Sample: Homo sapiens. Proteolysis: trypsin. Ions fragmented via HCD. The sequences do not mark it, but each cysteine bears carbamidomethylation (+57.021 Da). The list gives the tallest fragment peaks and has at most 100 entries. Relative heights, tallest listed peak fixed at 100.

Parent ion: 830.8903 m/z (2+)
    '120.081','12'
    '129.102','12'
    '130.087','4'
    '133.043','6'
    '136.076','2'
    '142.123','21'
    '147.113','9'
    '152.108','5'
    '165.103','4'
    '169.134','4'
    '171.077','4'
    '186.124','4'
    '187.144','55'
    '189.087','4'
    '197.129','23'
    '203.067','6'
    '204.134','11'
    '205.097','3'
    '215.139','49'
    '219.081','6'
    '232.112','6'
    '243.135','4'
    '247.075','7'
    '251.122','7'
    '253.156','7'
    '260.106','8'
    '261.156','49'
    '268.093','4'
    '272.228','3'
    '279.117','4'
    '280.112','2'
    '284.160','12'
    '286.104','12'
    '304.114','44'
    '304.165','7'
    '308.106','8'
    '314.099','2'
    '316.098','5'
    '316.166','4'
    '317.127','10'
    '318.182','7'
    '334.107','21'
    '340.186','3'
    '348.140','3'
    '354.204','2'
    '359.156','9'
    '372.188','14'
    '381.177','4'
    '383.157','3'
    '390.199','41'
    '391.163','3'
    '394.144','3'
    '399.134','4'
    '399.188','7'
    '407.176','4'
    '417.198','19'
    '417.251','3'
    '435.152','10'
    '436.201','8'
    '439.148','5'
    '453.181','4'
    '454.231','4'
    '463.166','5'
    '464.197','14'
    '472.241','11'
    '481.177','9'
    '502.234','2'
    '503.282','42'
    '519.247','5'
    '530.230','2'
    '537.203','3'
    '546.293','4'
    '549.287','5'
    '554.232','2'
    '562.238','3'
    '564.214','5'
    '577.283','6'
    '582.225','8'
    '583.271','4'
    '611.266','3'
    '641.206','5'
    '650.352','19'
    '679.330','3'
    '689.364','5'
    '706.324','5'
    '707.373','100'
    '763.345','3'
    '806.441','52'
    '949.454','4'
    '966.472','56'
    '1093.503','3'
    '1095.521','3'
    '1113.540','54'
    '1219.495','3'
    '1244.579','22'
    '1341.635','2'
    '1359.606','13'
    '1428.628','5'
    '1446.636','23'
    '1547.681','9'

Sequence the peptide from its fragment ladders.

Precursor neutral mass is 1659.766 Da (m/z 830.8903, charge state 2+).

Reading the y ions from the C-terminus, with water plus a proton (19.018) as the start:
y1 147.113: +128.095 = K
y2 204.134: +57.021 = G
y3 261.156: +57.022 = G
y4 390.199: +129.043 = E
y5 503.282: +113.083 = L/I
y6 650.352: +147.070 = F
y7 707.373: +57.021 = G
y8 806.441: +99.068 = V
y9 966.472: +160.031 = C(+57.02)
y10 1113.540: +147.068 = F
y11 1244.579: +131.039 = M
y12 1359.606: +115.027 = tentatively D
y13 1446.636: +87.030 = S
y14 1547.681: +101.045 = T
Remainder from the last y ion to MH+: 113.09 = L/I

Reading from the N-terminal end, the b series starts at a proton (1.007):
b2 215.139: +214.132 = possibly L/I + T (order not shown)
b4 417.198: +202.059 = possibly A + M, or D + S (order not shown)

These singly charged ions give only part of the sequence: LTS<115.027>MFCVGFLEGGK. Any L could be I.

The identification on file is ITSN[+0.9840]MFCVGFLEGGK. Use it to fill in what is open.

115.027 Da is N[+0.9840], whose residues add up to 115.027.
Calculated mass 1659.764 Da; observed 1659.766 Da.

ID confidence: secure
Identified fragments: 120.08 Imm-F, 129.10 y(1)-H2O, 130.09 y(1)-NH3, 133.04 Imm-C(cam), 147.11 y(1), 171.08 int TS-H2O, 186.12 y(2)-H2O, 187.14 a(2), 189.09 int TS, 197.13 b(2)-H2O, 203.07 int SN[+0.9840], 204.13 y(2), 205.10 int GF, 215.14 b(2), 219.08 int N[+0.9840]M-CO, 232.11 int CV-CO, 243.14 int LE, 247.08 int N[+0.9840]M, 251.12 int MF-CO, 260.11 int CV, 261.16 y(3), 279.12 int MF, 280.11 int FC-CO, 284.16 b(3)-H2O, 286.10 int TSN[+0.9840]-H2O, 304.11 int TSN[+0.9840], 304.17 int VGF, 308.11 int FC, 316.10 int SN[+0.9840]M-H2O, 317.13 int CVG, 318.18 int GFL, 334.11 int SN[+0.9840]M, 372.19 y(4)-H2O, 390.20 y(4), 394.14 int N[+0.9840]MF, 399.19 b(4)-H2O, 407.18 int FCV, 417.20 b(4), 417.25 int VGFL, 435.15 int TSN[+0.9840]M, 439.15 int MFC, 464.20 int FCVG, 481.18 int SN[+0.9840]MF, 503.28 y(5), 530.23 b(5)-H2O, 650.35 y(6), 689.36 y(7)-H2O, 707.37 y(7), 806.44 y(8), 949.45 y(9)-NH3, 966.47 y(9), 1095.52 y(10)-H2O, 1113.54 y(10), 1244.58 y(11), 1359.61 y(12), 1428.63 y(13)-H2O, 1446.64 y(13), 1547.68 y(14)